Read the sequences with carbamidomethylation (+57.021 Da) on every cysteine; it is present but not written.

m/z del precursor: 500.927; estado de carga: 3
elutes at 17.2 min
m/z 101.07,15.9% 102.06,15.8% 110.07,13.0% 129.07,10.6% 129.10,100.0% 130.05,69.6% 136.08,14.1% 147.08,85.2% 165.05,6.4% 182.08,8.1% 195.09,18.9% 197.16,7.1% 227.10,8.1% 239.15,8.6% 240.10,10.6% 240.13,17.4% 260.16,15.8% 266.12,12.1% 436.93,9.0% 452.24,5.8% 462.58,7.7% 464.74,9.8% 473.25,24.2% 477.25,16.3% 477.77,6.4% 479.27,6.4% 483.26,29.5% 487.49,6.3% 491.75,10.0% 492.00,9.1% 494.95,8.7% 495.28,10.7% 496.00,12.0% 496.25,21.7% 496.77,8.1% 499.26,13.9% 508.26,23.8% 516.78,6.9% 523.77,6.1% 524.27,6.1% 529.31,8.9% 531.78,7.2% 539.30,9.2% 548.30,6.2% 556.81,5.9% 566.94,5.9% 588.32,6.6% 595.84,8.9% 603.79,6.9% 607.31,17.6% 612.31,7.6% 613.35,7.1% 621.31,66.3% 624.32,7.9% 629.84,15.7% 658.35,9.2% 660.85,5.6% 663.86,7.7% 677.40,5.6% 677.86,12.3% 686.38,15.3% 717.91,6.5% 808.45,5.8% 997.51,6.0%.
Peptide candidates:
1) GHALQRHGASPELQ - probable
Modified residues: none
Theoretical neutral mass: 1499.7593 Da
Matched intensity: 39%
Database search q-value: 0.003
Neutral mass: 1499.759 Da
Ion assignments: 147.08 y1 | 260.16 y2 | 195.09 b2 | 266.12 b3 | 464.74 b9^2+ | 508.26 b10^2+ | 621.31 b12^2+ | 129.07 y1-H2O | 130.05 y1-NH3 | 997.51 b10-H2O | 499.26 b10-H2O^2+ | 101.07 imm Q | 102.06 imm E | 110.07 imm H

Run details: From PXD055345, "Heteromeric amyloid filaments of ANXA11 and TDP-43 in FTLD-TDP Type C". Origin (species): Homo sapiens. Sample conditions: material: prefrontal cortex, sarkosyl-insoluble filament extract; clinical group: FTLD-TDP type C; extract: sarkosyl-insoluble, chymotrypsin digest; fraction: 2. Cleavage enzyme: chymotrypsin. Setup: Q Exactive Plus, HCD.